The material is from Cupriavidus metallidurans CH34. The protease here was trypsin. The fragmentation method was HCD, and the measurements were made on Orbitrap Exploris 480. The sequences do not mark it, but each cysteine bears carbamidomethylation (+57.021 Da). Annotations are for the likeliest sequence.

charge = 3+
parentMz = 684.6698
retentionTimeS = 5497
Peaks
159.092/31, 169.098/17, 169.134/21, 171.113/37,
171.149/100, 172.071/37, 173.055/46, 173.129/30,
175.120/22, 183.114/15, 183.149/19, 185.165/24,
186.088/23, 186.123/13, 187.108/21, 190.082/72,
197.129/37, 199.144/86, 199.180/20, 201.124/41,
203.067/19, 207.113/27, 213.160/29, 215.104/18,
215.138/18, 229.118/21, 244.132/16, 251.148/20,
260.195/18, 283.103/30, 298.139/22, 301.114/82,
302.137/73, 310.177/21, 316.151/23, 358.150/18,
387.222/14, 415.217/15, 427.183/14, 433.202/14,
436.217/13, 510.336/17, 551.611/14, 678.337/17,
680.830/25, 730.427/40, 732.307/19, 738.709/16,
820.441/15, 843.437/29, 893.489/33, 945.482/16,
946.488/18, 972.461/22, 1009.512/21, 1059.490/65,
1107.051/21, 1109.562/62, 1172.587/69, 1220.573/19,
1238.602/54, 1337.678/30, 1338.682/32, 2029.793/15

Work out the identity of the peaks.
b3 (301.114), internal-SDV (302.137), y9 (1109.562), y10 (1238.602), b2 (173.055), y6 (730.427), y7 (893.489), y11 13C (1338.682), y11 (1337.678), b3-H2O (283.103), internal-ISD (316.151), internal-ISD-H2O (298.139), y10-H2O (1220.573), y2 (260.195), internal-GYH (358.150), y4 (510.336), internal-ISDV (415.217)

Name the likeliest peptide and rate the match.
DGQISDVVETDYGYHIIK
Confidence: 99%

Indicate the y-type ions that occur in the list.
y2, y4, y6, y7, y9, y10 and y11.

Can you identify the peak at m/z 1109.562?
The peak at m/z 1109.562 is assigned to y9, which represents the last 9 residues (TDYGYHIIK), charge 1+.

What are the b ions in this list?
b2 and b3.